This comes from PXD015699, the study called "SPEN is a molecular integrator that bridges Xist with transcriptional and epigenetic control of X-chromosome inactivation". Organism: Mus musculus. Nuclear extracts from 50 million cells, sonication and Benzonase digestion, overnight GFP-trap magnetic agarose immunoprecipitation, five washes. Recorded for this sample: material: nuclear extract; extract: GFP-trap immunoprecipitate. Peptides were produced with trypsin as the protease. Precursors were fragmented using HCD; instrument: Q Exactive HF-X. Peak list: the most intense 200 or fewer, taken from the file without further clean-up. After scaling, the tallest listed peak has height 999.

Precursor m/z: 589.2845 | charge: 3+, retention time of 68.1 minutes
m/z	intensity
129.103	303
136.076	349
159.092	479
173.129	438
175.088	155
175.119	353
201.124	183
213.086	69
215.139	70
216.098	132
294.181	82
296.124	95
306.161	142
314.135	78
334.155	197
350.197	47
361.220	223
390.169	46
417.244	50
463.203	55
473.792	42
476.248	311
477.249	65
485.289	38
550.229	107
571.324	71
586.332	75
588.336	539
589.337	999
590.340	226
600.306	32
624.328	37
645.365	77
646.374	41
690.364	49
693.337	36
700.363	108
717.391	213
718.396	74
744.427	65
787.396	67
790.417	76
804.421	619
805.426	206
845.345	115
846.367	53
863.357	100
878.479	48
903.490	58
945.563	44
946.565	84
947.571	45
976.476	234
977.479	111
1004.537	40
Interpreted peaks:
y1+	175.119
y3+	361.220
y4+	476.248
y6+	717.391
y7+	804.421
y8+	903.490
y9+	1004.537
b2+	334.155
b3+	463.203
b4+	550.229
b7+	863.357
y5-H2O+	571.324
y6-NH3+	700.363
y6-H2O++	350.197
y7-NH3+	787.396
b7-H2O+	845.345
a2+	306.161
internal-TV-CO	173.129
internal-TV	201.124
internal-PD	213.086
internal-SQ	216.098
internal-ESP-H2O	296.124
internal-ESP	314.135
imm(W)	159.092
y4+ isotope	477.249
y6+ isotope	718.396
y7+ isotope	805.426
Candidate peptides:
- FWESPDTVSQLDSVR: 99%
Modified residues: none
Calculated mass: 1764.8319 Da
Error: -0.1 ppm
Intensity explained: 54%
Backbone bonds with an ion: 10 of 14
Source protein: SWI/SNF complex subunit SMARCC1 (Smarcc1, P97496)
Protein positions: 41-55
Taxon: Mus musculus
Residues the ladder does not order: F1-W2, P5-D6, Q10-L11, S13-V14